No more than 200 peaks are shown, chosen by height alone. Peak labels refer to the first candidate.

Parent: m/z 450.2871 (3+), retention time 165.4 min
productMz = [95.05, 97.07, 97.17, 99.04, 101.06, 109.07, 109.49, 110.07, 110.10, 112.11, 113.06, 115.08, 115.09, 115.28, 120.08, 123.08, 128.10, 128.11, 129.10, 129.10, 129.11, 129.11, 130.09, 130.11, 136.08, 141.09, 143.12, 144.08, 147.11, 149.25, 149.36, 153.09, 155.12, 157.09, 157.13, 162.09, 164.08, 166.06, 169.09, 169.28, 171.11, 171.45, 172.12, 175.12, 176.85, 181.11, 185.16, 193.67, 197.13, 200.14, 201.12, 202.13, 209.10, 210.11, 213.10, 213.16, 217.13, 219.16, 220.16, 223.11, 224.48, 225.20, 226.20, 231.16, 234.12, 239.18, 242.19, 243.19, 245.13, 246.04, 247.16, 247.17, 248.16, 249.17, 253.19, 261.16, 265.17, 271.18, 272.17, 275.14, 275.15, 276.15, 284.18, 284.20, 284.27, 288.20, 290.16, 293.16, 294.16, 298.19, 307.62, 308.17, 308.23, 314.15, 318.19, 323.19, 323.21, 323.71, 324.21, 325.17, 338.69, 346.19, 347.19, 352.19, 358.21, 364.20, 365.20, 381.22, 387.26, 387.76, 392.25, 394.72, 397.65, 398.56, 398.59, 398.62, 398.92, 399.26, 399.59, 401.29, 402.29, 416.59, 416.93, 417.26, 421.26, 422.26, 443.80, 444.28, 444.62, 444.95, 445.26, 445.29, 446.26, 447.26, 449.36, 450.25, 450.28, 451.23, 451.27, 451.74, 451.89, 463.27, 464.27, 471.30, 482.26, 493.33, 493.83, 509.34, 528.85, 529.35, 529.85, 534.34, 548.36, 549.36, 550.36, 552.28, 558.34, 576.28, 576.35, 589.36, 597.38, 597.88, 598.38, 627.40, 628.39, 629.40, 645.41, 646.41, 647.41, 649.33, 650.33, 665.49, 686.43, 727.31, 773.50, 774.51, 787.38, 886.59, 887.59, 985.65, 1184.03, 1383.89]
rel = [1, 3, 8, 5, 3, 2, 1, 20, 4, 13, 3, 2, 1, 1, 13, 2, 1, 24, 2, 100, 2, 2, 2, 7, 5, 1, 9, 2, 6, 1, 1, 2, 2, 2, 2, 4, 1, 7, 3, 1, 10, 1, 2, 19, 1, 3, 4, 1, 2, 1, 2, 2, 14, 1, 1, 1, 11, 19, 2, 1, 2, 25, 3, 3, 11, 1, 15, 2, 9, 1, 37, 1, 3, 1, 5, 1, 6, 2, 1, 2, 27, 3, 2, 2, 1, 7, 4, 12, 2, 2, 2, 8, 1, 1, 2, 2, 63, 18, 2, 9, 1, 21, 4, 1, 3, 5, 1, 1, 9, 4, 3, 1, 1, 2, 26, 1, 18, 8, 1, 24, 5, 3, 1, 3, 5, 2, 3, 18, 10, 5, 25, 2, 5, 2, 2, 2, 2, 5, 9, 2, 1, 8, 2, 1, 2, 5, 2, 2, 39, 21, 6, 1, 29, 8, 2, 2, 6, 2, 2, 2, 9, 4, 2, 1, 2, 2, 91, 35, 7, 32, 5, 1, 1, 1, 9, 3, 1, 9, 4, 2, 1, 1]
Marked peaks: [(175.12, "y1"), (288.20, "y2"), (401.29, "y3"), (548.36, "y4"), (645.41, "y5"), (323.21, "y5²⁺"), (773.50, "y6"), (387.26, "y6²⁺"), (886.59, "y7"), (443.80, "y7²⁺"), (985.65, "y8"), (493.33, "y8²⁺"), (528.85, "y9²⁺"), (597.38, "y10²⁺"), (398.59, "y10³⁺"), (293.16, "b2"), (364.20, "b3"), (463.27, "b4"), (576.35, "b5"), (271.18, "y2-NH3"), (628.39, "y5-NH3"), (275.15, "b2-H2O"), (346.19, "b3-H2O"), (445.26, "b4-H2O"), (558.34, "b5-H2O"), (686.43, "b6-H2O"), (392.25, "b7-H2O²⁺"), (128.11, "a1"), (265.17, "a2"), (444.28, "prec-H2O³⁺"), (143.12, "internal AV-CO"), (171.11, "internal AV"), (181.11, "internal HA-CO"), (185.16, "internal VL-CO"), (209.10, "internal HA"), (213.16, "internal VL"), (217.13, "internal PF-CO"), (242.19, "internal LK"), (245.13, "internal PF"), (261.16, "internal FL"), (284.20, "internal AVL"), (308.17, "internal HAV"), (358.21, "internal PFL"), (421.26, "internal HAVL"), (471.30, "internal PFLL"), (110.07, "immonium H"), (120.08, "immonium F"), (172.12, "internal AV M+1"), (210.11, "internal HA M+1"), (243.19, "internal LK M+1"), (276.15, "b2-H2O M+1"), (294.16, "b2 M+1"), (323.71, "y5²⁺ M+1"), (324.21, "y5²⁺ M+2"), (347.19, "b3-H2O M+1"), (365.20, "b3 M+1"), (387.76, "y6²⁺ M+1"), (398.92, "y10³⁺ M+1"), (399.26, "y10³⁺ M+2"), (399.59, "y10³⁺ M+3"), (402.29, "y3 M+1"), (422.26, "internal HAVL M+1"), (444.62, "prec-H2O³⁺ M+1"), (444.95, "prec-H2O³⁺ M+2"), (445.29, "prec-H2O³⁺ M+3"), (446.26, "b4-H2O M+1"), (464.27, "b4 M+1"), (493.83, "y8²⁺ M+1"), (529.35, "y9²⁺ M+1"), (529.85, "y9²⁺ M+2"), (549.36, "y4 M+1"), (550.36, "y4 M+2"), (597.88, "y10²⁺ M+1"), (598.38, "y10²⁺ M+2"), (646.41, "y5 M+1"), (647.41, "y5 M+2"), (774.51, "y6 M+1"), (887.59, "y7 M+1")]
Best hit: [+42.0106]-LHAVLKPFLLR
ID confidence: likely
Neutral mass: 1347.839 Da

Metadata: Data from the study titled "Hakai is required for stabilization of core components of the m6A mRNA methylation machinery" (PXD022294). Organism: Drosophila melanogaster. Experimental condition: strain: S2R+; material: cells; genotype: control knockdown (lacZ dsRNA). Protease: trypsin. Fragmentation by HCD; spectra measured on Q Exactive Plus.